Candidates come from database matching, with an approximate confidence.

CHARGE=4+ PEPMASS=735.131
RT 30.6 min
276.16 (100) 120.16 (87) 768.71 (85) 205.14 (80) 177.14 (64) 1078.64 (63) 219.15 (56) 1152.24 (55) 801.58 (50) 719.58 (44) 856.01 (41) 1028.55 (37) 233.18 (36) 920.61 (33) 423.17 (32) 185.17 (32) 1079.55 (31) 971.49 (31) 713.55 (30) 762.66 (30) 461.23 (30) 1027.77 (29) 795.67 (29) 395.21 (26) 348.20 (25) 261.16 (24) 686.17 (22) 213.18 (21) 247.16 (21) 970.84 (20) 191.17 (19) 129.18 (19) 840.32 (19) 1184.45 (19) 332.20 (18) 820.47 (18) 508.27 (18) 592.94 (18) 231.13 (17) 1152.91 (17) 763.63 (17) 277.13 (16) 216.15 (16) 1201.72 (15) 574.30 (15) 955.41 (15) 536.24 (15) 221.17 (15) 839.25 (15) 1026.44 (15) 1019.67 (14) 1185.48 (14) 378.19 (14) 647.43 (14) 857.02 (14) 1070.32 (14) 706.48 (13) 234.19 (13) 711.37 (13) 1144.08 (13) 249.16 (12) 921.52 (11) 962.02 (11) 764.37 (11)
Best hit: GFAFIVFTNTEAIDKVSAADEHIINSK - firm
PTMs: none
Calculated monoisotopic mass: 2936.4920 Da
Backbone bonds with an ion: 19 of 26
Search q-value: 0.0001
Protein: RNA-binding protein squid (sqd, Q08473)
Measured neutral mass: 2936.495 Da
Identified fragments: {"120.16": "imm(F)", "129.18": "y1-18", "177.14": "a2", "205.14": "b2", "216.15": "y2-18", "231.13": "y4(2+)", "234.19": "y2", "276.16": "b3", "348.20": "y3", "395.21": "a4", "423.17": "b4", "461.23": "y4", "508.27": "a5", "536.24": "b5", "574.30": "y5", "592.94": "y11(2+)", "706.48": "b13(2+) or y13(2+)", "711.37": "y6", "719.58": "y20(3+)", "768.71": "y21(3+)", "801.58": "y22(3+)", "820.47": "y15(2+)", "839.25": "y23(3+)", "840.32": "y7", "856.01": "y16(2+)", "920.61": "y17(2+)", "955.41": "y8", "962.02": "y18-18(2+)", "971.49": "y18(2+)", "1026.44": "y9", "1078.64": "y20(2+)", "1152.24": "y21(2+)", "1184.45": "y11", "1185.48": "y11 M+1", "1201.72": "y22(2+)"}

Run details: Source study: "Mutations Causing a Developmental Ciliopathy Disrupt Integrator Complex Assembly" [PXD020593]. The study's record names Drosophila melanogaster and Homo sapiens. Digest: trypsin. The mass spectrometer used for acquisition was Orbitrap Fusion. Low-resolution MS/MS; allow 0.5 m/z on fragment masses.